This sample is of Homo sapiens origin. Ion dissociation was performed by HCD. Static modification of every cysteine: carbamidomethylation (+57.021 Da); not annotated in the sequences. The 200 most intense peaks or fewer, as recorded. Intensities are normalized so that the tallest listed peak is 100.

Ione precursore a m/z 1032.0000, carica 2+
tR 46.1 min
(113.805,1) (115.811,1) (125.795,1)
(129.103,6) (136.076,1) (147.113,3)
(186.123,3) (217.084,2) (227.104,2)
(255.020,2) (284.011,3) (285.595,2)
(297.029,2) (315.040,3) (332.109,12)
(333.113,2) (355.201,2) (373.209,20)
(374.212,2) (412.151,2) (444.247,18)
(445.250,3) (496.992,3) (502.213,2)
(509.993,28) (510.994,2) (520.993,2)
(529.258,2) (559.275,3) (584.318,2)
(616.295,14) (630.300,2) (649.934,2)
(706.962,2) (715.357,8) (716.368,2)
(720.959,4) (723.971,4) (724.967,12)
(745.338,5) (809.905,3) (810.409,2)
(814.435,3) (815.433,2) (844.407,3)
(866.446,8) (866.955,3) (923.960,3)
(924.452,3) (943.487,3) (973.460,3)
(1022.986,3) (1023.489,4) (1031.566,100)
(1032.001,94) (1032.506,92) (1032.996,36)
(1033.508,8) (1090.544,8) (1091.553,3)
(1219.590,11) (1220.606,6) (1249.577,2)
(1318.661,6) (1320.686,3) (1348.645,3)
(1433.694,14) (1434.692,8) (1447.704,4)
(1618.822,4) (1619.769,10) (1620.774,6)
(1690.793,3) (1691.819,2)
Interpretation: SEDLGKDVEFEVVGDAPEK (near certain)
Modifications: none
Bonds covered: 16 of 18
Source protein: SUMO-activating enzyme subunit 2 (UBA2, Q9UBT2)
Residues: 535-553
Measured neutral mass: 2061.985 Da
Fragment matches:
y1-H2O	129.10
y1	147.11
int GK	186.12
b2	217.08
int PE	227.10
b3	332.11
b3 isotope	333.11
y3-H2O	355.20
y3	373.21
y3 isotope	374.21
y4	444.25
y4 isotope	445.25
b5	502.21
y5	559.28
y6	616.30
y7	715.36
b7	745.34
y15++	809.91
y15++ isotope	810.41
y8	814.44
y8 isotope	815.43
b8	844.41
y16++	866.45
y16++ isotope	866.96
y17++	923.96
y9	943.49
b9	973.46
parent-H2O++	1022.99
parent-H2O++ isotope	1023.49
parent++	1032.00
parent++ isotope	1032.51
y10	1090.54
y10 isotope	1091.55
y11	1219.59
b11	1249.58
y12	1318.66
b12	1348.65
y13	1433.69
y13 isotope	1434.69
b13	1447.70
y15	1618.82
b15	1619.77
b15 isotope	1620.77
b16	1690.79